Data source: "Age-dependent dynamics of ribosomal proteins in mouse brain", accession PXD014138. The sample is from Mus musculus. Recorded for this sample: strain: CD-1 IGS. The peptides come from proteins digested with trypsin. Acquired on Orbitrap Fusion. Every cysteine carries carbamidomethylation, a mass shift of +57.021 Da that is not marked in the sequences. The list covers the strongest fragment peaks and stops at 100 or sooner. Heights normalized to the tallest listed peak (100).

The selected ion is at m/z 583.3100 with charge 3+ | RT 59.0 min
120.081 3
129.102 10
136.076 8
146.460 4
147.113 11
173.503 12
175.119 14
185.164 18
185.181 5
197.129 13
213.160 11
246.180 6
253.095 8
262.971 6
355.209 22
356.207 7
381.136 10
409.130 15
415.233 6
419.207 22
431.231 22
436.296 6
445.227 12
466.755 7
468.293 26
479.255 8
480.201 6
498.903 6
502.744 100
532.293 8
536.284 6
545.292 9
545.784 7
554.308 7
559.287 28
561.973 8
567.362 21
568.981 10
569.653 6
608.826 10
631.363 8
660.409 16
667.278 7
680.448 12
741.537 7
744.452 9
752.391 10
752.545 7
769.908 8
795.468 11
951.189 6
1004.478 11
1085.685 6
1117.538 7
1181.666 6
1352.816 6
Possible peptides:
  (-17.03)-QILEREHDLVLPM(+15.99)R [near certain]
Mods: cyclisation to pyroglutamate on the N-terminus and oxidation on M13
Chemical formula: C76H126N22O23S
Mass error: -0.3 ppm
Cleavages seen: 7 of 13
Organism: Mus musculus
Peaks accounted for:
ion	m/z
b8^2	502.744
b9^2	559.287
y4-CH4SO	468.293
y3-CH4SO	355.209
y3	419.207
y5-CH4SO	567.362
y1	175.119
a2	197.129
y6-CH4SO	680.448
b7^2	445.227
y7-CH4SO	795.468
b8	1004.478
b10^2	608.826
b6	752.391
y6	744.452
y5	631.363
y4	532.293